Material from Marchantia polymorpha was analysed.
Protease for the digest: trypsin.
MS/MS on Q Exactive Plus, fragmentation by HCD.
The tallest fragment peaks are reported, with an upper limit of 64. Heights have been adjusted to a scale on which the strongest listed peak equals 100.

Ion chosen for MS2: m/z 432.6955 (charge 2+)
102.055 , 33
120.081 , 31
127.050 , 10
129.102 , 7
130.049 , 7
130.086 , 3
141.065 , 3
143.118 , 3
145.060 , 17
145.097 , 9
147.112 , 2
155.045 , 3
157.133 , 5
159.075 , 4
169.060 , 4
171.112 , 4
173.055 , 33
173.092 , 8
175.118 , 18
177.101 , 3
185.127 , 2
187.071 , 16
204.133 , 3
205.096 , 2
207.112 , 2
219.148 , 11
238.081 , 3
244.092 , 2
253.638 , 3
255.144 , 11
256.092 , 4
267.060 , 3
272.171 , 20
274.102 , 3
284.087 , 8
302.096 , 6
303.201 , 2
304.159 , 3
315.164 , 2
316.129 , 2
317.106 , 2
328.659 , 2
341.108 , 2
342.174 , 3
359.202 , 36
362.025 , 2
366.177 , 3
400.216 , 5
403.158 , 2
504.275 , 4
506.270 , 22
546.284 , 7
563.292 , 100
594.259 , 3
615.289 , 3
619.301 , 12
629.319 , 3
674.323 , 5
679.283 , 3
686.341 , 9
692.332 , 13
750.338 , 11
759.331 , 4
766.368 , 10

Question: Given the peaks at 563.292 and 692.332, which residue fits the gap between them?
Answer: That is a gap of 129.040, so it matches glutamate (E) (residue mass 129.043).

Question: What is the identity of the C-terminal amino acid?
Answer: R = arginine.

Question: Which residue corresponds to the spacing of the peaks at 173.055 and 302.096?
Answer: The two peaks differ by 129.041; this matches glutamate (E), residue mass 129.043.

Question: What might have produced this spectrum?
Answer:
* DGEGFSPR (0.99)

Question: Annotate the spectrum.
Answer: {"y1": 175.12, "y2": 272.17, "y3": 359.20, "y4": 506.27, "y4^2+": 253.64, "y5": 563.29, "y6": 692.33, "b2": 173.06, "b3": 302.10, "y2-NH3": 255.14, "y3-NH3": 342.17, "y6-H2O": 674.32, "y7-H2O^2+": 366.18, "b2-H2O": 155.05, "b3-H2O": 284.09, "b4-H2O": 341.11, "a2": 145.06, "a3": 274.10, "internal GE-CO": 159.08, "internal GE-H2O": 169.06, "internal GF-CO": 177.10, "internal GE": 187.07, "internal GF": 205.10, "internal GEG": 244.09, "Imm-E": 102.06, "Imm-F": 120.08}

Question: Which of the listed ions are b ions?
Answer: b2 and b3.

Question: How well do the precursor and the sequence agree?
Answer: The calculated m/z equals 432.6959; accordingly, the error equals -1.0 ppm.

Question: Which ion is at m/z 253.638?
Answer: The ion observed at m/z 253.638 is y4^2+. It represents the last 4 residues (FSPR), charge 2+.